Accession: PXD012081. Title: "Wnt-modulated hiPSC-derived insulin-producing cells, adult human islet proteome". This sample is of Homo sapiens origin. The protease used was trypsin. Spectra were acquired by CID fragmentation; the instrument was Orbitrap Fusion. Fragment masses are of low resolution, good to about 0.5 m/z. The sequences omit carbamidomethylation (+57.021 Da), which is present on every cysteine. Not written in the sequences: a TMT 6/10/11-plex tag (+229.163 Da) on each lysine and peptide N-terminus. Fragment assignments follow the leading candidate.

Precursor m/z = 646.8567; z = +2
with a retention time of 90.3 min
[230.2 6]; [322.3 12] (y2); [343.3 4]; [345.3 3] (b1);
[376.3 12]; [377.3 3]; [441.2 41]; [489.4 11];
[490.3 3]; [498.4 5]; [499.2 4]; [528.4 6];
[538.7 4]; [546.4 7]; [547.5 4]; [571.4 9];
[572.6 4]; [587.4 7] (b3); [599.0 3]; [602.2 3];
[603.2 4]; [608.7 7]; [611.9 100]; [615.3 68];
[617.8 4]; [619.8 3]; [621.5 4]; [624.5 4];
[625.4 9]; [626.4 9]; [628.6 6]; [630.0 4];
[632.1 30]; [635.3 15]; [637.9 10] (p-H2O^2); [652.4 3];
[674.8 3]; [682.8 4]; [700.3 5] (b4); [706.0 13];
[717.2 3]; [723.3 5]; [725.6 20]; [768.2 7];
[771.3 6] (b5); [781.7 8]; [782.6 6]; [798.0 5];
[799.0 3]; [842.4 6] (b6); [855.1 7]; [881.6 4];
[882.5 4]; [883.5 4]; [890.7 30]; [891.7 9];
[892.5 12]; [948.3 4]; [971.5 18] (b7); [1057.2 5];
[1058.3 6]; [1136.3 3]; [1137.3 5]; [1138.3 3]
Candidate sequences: {"DLEIAAEFR": "90%"}
Modifications: only the fixed ones
Molecular formula: C55[13C]4H94N13[15N]O18
Cleavages seen: 6 of 8
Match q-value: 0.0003
From protein: Mitogen-activated protein kinase kinase kinase 4 (MAP3K4, Q9Y6R4)
Residues: 825-833